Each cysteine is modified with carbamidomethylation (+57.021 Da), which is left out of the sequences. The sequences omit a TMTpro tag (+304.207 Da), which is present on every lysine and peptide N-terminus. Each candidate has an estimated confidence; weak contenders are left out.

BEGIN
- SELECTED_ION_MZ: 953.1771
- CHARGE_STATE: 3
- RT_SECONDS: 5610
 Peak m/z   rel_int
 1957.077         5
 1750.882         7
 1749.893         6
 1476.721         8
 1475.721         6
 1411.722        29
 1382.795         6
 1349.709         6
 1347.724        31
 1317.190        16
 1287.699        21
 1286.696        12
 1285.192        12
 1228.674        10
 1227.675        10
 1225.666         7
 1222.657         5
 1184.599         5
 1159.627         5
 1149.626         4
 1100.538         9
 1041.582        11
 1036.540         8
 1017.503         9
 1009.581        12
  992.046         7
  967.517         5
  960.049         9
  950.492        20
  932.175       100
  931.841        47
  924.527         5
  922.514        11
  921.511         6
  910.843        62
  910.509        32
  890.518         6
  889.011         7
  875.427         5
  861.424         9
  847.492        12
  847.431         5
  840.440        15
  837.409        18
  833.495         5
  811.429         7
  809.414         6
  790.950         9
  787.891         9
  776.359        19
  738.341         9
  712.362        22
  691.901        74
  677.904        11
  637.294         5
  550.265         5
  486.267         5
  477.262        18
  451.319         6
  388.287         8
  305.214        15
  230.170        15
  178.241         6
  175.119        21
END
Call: GDCTVLKPTLM[Oxidation]AAVPEIM[Oxidation]DR
Match probability: 99%
Also possible: none found
Modifications: oxidation on M11 and oxidation on M18 | Molecular formula: C110[13C]14H211N27[15N]4O38S3 | Mass error: +1.8 ppm | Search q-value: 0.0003 | Protein match: Long-chain-fatty-acid--CoA ligase 4 (ACSL4, O60488) | Organism: Homo sapiens | Neutral mass: 2856.509 Da | Residues the ladder does not order: G1-D2, P8-T9, P15-E16, I17-D19
Marked peaks: {"175.119": "y1", "305.214": "cleaved tag", "477.262": "b2", "486.267": "y4-CH4SO", "550.265": "y4", "637.294": "b3", "691.901": "b7(2+)", "712.362": "y6-CH4SO", "738.341": "b4", "776.359": "y6", "790.950": "b9(2+)", "809.414": "a5", "811.429": "y7-CH4SO", "837.409": "b5", "847.492": "b10(2+)", "875.427": "y7", "931.841": "precursor-CH4SO(3+)", "932.175": "precursor-CH4SO(3+) isotope", "950.492": "b6", "992.046": "b13(2+)", "1017.503": "y9", "1041.582": "b14(2+)", "1100.538": "y10-CH4SO", "1382.795": "b7", "1411.722": "y13-CH4SO", "1475.721": "y13", "1476.721": "y13 isotope"}

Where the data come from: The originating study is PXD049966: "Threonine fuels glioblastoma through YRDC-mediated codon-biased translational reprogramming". Taxon: Homo sapiens. Recorded for this sample: strain: GSC456; material: glioblastoma stem cells; health: glioblastoma; fraction: 04. Digested with trypsin. Fragmentation by HCD; spectra measured on Orbitrap Fusion Lumos.